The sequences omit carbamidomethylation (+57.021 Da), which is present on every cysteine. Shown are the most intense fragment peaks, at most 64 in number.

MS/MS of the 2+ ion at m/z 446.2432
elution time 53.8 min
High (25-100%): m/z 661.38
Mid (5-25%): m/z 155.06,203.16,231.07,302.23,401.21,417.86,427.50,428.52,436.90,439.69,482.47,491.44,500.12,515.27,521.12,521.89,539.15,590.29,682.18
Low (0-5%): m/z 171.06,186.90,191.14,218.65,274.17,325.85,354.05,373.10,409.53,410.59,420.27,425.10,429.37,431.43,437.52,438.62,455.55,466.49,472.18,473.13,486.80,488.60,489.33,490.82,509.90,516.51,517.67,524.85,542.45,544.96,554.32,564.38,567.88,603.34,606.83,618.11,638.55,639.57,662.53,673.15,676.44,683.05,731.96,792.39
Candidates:
- VMAVAWSK - 0.99
Modified residues: none
Chemical formula: C41H66N10O10S
Calculated monoisotopic mass: 890.4684 Da
Explained intensity: 42%
Cleavages seen: 5 of 7
Order not fixed by the main ion series: W6-K8
Peak assignments:
  203.16 a2
  231.07 b2
  274.17 a3
  302.23 b3
  401.21 b4
  420.27 y3
  472.18 b5
  491.44 y4
  590.29 y5
  661.38 y6
  662.53 y6 iso1
  792.39 y7

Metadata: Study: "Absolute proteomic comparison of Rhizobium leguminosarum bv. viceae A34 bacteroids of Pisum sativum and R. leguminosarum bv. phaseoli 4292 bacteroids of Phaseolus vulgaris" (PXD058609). Recorded for this sample: material: root nodule bacteroids. Protein cleavage by trypsin. Acquired on LTQ Orbitrap with CID. Low-resolution MS/MS; allow 0.5 m/z on fragment masses.